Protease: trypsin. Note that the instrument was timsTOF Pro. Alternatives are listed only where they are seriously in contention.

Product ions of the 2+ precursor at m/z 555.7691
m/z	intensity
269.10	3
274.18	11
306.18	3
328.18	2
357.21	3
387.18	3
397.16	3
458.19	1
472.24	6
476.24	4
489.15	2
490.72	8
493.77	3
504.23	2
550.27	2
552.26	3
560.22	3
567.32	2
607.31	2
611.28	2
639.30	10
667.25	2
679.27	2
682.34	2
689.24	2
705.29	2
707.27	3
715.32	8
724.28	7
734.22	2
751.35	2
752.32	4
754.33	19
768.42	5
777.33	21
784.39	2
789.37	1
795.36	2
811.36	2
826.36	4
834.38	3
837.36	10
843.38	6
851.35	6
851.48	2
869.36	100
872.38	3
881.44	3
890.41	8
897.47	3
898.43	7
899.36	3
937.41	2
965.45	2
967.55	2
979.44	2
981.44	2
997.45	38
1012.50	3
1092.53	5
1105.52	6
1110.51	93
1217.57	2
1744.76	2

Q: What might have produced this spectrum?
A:
1) LKDDYSDVR, probability 99%

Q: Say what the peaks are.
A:
ion	m/z
y7	869.36
y8	997.45
y6	754.33
y2	274.18
b7	837.36
y5	639.30
y8-17^2	490.72
y7-18	851.35
b4	472.24
y4	476.24
b3	357.21
y8-18	979.44

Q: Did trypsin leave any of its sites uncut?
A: missed=1; after K2.

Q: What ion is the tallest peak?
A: That's y7 at m/z 869.36, in other words the last 7 residues (DDYSDVR), charge 1+.

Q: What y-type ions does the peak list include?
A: y2, y4, y5, y6, y7 and y8.

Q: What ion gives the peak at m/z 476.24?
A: The identity of the m/z 476.24 peak is y4: the last 4 residues (SDVR), charge 1+.